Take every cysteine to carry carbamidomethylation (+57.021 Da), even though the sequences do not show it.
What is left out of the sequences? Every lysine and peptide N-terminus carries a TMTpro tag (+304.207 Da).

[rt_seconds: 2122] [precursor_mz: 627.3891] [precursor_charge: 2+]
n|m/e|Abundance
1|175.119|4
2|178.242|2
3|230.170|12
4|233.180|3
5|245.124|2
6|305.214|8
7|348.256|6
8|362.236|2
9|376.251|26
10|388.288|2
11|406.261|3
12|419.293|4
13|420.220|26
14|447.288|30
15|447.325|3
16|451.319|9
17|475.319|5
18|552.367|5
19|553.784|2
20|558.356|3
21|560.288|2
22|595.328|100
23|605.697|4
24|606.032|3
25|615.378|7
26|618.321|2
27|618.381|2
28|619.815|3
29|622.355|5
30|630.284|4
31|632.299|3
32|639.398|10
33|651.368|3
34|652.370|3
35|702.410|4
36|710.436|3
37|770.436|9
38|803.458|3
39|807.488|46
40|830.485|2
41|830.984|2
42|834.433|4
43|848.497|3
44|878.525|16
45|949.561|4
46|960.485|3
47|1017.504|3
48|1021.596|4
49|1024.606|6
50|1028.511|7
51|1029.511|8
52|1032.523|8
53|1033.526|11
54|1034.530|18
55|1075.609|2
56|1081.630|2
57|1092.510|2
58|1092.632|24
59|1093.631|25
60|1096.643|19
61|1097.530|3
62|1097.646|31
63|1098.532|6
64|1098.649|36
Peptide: AAPASTK
Confidence: 99%
Lower-ranked matches: nothing close
Modified residues: only the fixed ones
Molecular formula: C43[13C]14H98N10[15N]4O16
Monoisotopic mass: 1252.7636 Da
Share of listed intensity explained: 29%
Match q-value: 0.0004
Source protein: Nuclear mitotic apparatus protein 1 (NUMA1, Q14980)
Location: 2034-2040
Order taken from the database: none
What each peak is:
451.319  y1
552.367  y2
639.398  y3
710.436  y4
807.488  y5
878.525  y6
376.251  b1
447.288  b2
615.378  b4
702.410  b5
803.458  b6
348.256  a1
419.293  a2
618.381  p-H2O++
305.214  cleaved tag

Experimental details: organism=Homo sapiens. The proteins were cleaved with trypsin. The instrument in this experiment was Orbitrap Fusion Lumos; ions were fragmented by HCD.